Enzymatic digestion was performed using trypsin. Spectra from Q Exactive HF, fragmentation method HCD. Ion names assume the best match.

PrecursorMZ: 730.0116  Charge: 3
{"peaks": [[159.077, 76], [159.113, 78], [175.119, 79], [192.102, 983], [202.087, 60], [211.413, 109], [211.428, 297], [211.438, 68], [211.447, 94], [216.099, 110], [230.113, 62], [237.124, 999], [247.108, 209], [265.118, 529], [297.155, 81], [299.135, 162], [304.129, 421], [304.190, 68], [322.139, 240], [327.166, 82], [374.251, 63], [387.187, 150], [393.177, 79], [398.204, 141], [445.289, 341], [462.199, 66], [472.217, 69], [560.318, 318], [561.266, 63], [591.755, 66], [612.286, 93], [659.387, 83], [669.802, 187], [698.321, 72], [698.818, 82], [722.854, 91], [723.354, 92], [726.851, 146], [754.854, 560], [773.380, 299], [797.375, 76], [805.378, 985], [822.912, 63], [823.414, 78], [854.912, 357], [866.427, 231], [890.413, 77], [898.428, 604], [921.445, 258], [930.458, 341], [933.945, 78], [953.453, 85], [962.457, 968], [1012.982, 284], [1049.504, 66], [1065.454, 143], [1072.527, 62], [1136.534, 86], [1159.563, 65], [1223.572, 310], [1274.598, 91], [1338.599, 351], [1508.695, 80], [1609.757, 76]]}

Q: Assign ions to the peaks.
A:
374.251  y3
445.289  y4
560.318  y5
659.387  y6
921.445  y8
1049.504  y9
1136.534  y10
1223.572  y11
612.286  y11++
1338.599  y12
669.802  y12++
1508.695  y14
754.854  y14++
1609.757  y15
805.378  y15++
854.912  y16++
898.428  y17++
933.945  y18++
962.457  y19++
1012.982  y20++
265.118  b2
322.139  b3
393.177  b4
1159.563  y11-CH4SO
1274.598  y12-CH4SO
722.854  y14-CH4SO++
773.380  y15-CH4SO++
822.912  y16-CH4SO++
866.427  y17-CH4SO++
930.458  y19-CH4SO++
953.453  y19-H2O++
247.108  b2-H2O
304.129  b3-H2O
462.199  b5-H2O
561.266  b6-H2O
237.124  a2
159.077  internal TG
216.099  internal SQ
230.113  internal TGA
387.187  internal TGLD
723.354  y14-CH4SO++ iso1
823.414  y16-CH4SO++ iso1

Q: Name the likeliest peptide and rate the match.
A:
- YTGASVTGLDSSQDM(+15.99)VDAARK: 0.99